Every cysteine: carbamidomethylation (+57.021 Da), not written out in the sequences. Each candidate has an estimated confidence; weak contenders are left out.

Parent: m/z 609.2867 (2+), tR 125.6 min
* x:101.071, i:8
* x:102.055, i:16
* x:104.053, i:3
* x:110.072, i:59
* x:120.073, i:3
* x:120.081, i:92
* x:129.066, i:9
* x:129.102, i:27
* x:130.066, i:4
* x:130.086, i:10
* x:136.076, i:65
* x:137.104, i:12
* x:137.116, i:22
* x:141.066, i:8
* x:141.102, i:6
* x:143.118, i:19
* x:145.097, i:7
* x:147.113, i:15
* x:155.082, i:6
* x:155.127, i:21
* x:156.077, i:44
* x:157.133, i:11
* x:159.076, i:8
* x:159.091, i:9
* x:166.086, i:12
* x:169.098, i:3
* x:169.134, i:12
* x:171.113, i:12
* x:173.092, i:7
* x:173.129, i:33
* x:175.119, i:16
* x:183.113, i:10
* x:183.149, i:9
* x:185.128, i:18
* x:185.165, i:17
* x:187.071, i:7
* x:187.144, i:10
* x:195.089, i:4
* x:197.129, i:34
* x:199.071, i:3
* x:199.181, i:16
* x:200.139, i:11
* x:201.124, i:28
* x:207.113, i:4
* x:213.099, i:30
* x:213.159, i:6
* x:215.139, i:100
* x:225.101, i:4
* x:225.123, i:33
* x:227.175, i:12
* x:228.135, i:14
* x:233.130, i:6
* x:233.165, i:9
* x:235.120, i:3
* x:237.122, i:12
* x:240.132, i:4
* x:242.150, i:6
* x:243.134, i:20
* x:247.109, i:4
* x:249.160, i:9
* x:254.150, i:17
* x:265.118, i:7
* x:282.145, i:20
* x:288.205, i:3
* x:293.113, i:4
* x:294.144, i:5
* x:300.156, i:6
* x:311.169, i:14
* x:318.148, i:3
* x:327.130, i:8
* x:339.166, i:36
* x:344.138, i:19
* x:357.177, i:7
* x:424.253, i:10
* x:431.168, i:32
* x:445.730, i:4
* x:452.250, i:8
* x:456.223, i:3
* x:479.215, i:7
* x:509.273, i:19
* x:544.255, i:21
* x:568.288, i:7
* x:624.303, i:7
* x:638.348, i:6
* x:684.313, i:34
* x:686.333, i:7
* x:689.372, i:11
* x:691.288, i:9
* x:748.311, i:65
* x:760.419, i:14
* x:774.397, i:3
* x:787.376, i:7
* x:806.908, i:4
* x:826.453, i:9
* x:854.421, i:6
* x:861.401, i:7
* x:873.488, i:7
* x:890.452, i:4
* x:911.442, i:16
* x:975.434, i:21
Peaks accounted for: 156.08 y1, 213.10 y2, 344.14 y3, 431.17 y4, 544.26 y5, 691.29 y6, 748.31 y7, 861.40 y8, 975.43 y10, 243.13 b2, 300.16 b3, 357.18 b4, 195.09 y2-H2O, 684.31 y7-CH4SO, 854.42 y9-CH4SO, 911.44 y10-CH4SO, 479.22 y10-H2O++, 225.12 b2-H2O, 282.15 b3-H2O, 339.17 b4-H2O, 452.25 b5-H2O, 509.27 b6-H2O, 102.06 a1, 215.14 a2, 228.14 internal-LGG, 318.15 internal-LGM[Oxidation], 104.05 imm(M), 110.07 imm(H)
Candidate: ELGGLGM[Oxidation]LSMGH - 0.99
Formula: C50H84N14O17S2
Calculated mass: 1216.5580 Da
Precursor error: +0.7 ppm
Explained intensity: 43%
Bond coverage: 10 of 11
From protein: Pre-mRNA-processing-splicing factor 8 (PRPF8, Q6P2Q9)
Protein positions: 1321-1332
Species: Homo sapiens
Measured neutral mass: 1216.559 Da

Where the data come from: The sample originates from Homo sapiens. The sample: material: formalin-fixed paraffin-embedded tumor tissue; clinical group: diffuse large B-cell lymphoma; mixed: patient tumor and super-SILAC cell line standard; extract: tryptic peptides, strong anion exchange fractionation. Fragmentation was done with HCD.